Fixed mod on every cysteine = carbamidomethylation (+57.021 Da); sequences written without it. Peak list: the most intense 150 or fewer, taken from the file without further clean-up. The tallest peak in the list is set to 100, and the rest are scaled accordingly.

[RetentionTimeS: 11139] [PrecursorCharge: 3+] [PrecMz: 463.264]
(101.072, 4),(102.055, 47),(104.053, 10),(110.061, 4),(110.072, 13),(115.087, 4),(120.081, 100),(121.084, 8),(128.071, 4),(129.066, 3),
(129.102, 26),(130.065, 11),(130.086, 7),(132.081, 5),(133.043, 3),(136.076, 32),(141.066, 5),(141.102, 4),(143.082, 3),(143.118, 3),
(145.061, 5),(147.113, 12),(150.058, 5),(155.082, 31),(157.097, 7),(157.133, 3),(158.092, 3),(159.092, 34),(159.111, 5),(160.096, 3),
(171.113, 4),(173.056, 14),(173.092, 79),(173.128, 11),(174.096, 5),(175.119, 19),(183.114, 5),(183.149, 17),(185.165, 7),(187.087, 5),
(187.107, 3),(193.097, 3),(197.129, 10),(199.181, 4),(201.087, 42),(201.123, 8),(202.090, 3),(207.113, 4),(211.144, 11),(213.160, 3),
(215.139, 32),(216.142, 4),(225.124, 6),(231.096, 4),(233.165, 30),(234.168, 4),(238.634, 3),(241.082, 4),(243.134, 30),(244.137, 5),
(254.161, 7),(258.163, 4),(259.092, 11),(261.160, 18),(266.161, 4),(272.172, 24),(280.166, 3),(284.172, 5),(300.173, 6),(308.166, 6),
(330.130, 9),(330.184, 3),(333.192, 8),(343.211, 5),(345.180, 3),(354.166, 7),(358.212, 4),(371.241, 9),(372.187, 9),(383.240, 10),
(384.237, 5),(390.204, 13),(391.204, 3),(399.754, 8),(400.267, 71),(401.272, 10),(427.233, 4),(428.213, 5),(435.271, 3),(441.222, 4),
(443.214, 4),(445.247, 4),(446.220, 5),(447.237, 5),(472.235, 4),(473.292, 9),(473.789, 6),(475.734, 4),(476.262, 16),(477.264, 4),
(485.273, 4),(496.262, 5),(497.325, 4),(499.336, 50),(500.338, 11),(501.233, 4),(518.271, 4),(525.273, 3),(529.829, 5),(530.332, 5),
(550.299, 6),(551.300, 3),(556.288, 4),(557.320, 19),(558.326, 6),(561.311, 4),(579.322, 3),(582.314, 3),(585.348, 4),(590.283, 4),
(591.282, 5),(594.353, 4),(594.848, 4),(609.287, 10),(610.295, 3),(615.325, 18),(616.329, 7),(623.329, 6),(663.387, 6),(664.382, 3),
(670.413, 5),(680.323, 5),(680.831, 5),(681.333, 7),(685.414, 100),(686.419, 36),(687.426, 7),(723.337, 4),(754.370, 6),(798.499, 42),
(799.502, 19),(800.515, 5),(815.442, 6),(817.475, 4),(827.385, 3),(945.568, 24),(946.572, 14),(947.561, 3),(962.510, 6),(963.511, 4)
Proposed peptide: AEELFLWVPRK
Confidence in the match: high
Modified residues: none
Formula: C67H102N16O16
Precursor neutral mass: 1386.770 Da
Residues the ladder does not order: A1-E2, P9-R10
Fragment assignments:
y1: 147.113
y3: 400.267
y4: 499.336
y5: 685.414
y5 2+: 343.211
y6: 798.499
y6 2+: 399.754
y7: 945.568
y7 2+: 473.292
y8 2+: 529.829
y9 2+: 594.353
b2: 201.087
b3: 330.130
b4: 443.214
b5: 590.283
y1-H2O: 129.102
y1-NH3: 130.086
y3-NH3: 383.240
y9-H2O 2+: 585.348
a2: 173.092
VP internal: 197.129
EL-CO internal: 215.139
EL-H2O internal: 225.124
EE-CO internal: 231.096
LF-CO internal: 233.165
EE-H2O internal: 241.082
EL internal: 243.134
PR internal: 254.161
EE internal: 259.092
LF internal: 261.160
LW internal: 300.173
ELF internal: 390.204
FLW internal: 447.237
E immonium: 102.055
F immonium: 120.081
W immonium: 159.092
F immonium iso1: 121.084
W immonium iso1: 160.096
a2 iso1: 174.096
b2 iso1: 202.090
EL-CO internal iso1: 216.142
LF-CO internal iso1: 234.168
EL internal iso1: 244.137
ELF internal iso1: 391.204
y3 iso1: 401.272
y4 iso1: 500.338
y8 2+ iso1: 530.332
y5 iso1: 686.419
y5 iso2: 687.426
y6 iso1: 799.502
y7 iso1: 946.572

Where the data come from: The sample is from Homo sapiens. Recorded for this sample: material: cell line; strain: SNU119. Proteins were digested with trypsin. Fragmentation mode: HCD.